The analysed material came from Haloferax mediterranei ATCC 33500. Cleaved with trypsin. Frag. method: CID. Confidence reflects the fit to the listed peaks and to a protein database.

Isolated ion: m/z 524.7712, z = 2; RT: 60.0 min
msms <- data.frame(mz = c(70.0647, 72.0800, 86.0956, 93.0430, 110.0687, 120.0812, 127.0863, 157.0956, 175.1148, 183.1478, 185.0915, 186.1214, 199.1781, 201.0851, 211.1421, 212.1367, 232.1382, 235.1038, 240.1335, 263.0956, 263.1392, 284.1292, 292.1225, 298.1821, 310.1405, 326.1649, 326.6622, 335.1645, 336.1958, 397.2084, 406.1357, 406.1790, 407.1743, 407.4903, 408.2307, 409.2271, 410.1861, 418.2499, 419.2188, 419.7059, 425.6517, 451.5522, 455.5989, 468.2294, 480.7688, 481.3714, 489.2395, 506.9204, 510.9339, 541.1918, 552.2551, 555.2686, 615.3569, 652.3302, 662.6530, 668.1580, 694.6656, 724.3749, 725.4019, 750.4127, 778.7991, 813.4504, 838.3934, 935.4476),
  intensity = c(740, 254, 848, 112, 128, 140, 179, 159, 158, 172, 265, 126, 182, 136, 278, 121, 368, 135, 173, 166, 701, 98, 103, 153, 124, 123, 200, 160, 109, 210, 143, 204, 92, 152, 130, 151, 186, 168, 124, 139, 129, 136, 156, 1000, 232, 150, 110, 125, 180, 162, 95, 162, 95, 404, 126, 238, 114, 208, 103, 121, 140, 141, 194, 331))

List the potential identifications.
LPDAPWHGR (near certain)

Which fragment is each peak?
232.1382 = y2 | 555.2686 = y4 | 652.3302 = y5 | 838.3934 = y7 | 419.7059 = y7^2 | 935.4476 = y8 | 468.2294 = y8^2 | 211.1421 = b2 | 326.1649 = b3 | 397.2084 = b4 | 183.1478 = a2 | 70.0647 = immonium P | 86.0956 = immonium L/I | 110.0687 = immonium H

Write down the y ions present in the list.
y2, y4, y5, y7 and y8.